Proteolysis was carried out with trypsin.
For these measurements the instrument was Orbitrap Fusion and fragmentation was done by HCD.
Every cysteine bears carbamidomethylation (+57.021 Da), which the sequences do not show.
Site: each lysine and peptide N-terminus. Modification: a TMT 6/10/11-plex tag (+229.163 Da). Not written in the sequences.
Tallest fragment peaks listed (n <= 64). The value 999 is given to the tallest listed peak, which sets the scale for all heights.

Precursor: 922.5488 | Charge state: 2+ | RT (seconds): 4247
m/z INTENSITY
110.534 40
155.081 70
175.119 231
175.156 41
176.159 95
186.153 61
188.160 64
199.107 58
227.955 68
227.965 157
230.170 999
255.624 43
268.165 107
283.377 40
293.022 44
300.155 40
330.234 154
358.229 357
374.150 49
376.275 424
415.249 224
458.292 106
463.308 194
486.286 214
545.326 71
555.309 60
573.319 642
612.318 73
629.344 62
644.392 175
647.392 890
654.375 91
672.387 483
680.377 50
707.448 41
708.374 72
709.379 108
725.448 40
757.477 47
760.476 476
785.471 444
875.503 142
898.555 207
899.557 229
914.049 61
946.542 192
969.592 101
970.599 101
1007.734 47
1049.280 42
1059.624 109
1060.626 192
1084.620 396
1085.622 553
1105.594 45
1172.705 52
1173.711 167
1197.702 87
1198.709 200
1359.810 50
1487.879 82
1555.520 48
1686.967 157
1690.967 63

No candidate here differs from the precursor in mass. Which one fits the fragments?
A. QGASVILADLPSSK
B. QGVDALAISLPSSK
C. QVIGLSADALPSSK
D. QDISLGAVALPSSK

Answer: A (QGASVILADLPSSK).

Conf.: 99%
Fragment assignments: tag ion (230.17); int. LAD (300.16); a1 (330.23); b1 (358.23); y1 (376.28); b2 (415.25); a3 (458.29); y2 (463.31); b3 (486.29); a4 (545.33); b4-H2O (555.31); b4 (573.32); a5 (644.39); y4 (647.39); b5-H2O (654.38); b5 (672.39); a6 (757.48); y5 (760.48); b6 (785.47); y6 (875.50); b7 (898.56); b7 13C (899.56); y7 (946.54); b8 (969.59); b8 13C (970.60); y8 (1059.62); b9 (1084.62); y9 (1172.71); b10 (1197.70)